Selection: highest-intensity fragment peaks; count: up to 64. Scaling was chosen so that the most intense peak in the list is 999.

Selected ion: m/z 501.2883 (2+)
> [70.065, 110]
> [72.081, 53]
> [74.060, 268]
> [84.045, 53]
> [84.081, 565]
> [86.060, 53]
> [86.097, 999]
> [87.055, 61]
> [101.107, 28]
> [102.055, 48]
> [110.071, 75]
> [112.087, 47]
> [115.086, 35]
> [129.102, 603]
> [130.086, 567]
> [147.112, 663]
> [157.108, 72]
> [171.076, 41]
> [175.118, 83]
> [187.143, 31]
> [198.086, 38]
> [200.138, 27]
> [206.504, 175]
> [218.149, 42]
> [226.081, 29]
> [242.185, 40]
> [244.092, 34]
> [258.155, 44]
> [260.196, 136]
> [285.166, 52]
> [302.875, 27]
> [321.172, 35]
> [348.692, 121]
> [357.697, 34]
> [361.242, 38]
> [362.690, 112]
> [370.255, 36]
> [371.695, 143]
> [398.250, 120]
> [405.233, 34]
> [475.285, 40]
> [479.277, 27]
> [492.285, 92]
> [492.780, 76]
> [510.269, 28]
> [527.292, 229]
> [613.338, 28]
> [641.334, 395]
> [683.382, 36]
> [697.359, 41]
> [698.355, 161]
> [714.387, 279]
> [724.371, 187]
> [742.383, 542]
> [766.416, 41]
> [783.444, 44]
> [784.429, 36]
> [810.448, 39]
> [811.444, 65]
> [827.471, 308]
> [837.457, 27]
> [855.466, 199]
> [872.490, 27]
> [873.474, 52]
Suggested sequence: RQIENTLK
Match probability: 99%
Mods: none
Molecular formula: C42H76N14O14
Monoisotopic mass: 1000.5665 Da
Bond coverage: 6 of 7
Taxon: Mus musculus
Peak annotations: 147.112 [y_1]; 260.196 [y_2]; 361.242 [y_3]; 475.285 [y_4]; 285.166 [b_2]; 398.250 [b_3]; 527.292 [b_4]; 641.334 [b_5]; 321.172 [b_5++]; 742.383 [b_6]; 371.695 [b_6++]; 855.466 [b_7]; 129.102 [y_1-H2O]; 130.086 [y_1-NH3]; 242.185 [y_2-H2O]; 510.269 [b_4-NH3]; 724.371 [b_6-H2O]; 362.690 [b_6-H2O++]; 837.457 [b_7-H2O]; 370.255 [a_3]; 613.338 [a_5]; 714.387 [a_6]; 827.471 [a_7]; 492.285 [parent-H2O++]; 492.780 [parent-NH3++]; 226.081 [int EN-H2O]; 244.092 [int EN]; 74.060 [immonium T]; 84.045 [immonium E-H2O]; 84.081 [immonium K-NH3]; 86.097 [immonium L/I]; 87.055 [immonium N]; 101.107 [immonium K]; 102.055 [immonium E]; 112.087 [immonium R-NH3]

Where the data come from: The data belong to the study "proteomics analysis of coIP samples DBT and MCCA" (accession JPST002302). Source species: Mus musculus. The digesting enzyme was trypsin. How were the spectra acquired? On Q Exactive, using HCD.